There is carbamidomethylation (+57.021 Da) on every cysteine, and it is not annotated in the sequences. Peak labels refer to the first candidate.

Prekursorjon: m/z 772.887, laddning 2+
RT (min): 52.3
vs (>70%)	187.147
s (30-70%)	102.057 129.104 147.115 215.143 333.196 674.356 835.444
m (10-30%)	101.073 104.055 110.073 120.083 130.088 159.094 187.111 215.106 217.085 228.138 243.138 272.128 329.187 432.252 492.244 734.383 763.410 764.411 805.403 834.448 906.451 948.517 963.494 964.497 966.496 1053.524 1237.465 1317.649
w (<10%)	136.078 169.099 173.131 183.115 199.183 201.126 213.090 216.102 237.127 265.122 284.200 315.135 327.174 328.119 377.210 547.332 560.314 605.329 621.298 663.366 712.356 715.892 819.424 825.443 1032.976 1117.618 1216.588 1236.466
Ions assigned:
ion	m/z
y1	147.12
y3	377.21
y5	605.33
y7	819.42
y8	966.50
y10	1216.59
y11	1317.65
b2	228.14
b3	329.19
b4	492.24
b9	1053.52
y1-18	129.10
y1-17	130.09
imm E	102.06
imm F	120.08
imm Y	136.08
Rank 1: INTYSFDVLDTEK
Certainty: confident, 99%
Modified residues: none
Elemental formula: C69H105N15O25
Matched intensity: 27%

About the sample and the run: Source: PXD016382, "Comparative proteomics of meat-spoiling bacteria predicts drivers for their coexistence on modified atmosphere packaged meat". Recorded for this sample: material: bacterial cells; medium: meat simulation medium; time: exponential growth phase. The digest was prepared with trypsin. Run on Q Exactive HF-X, fragmented with HCD.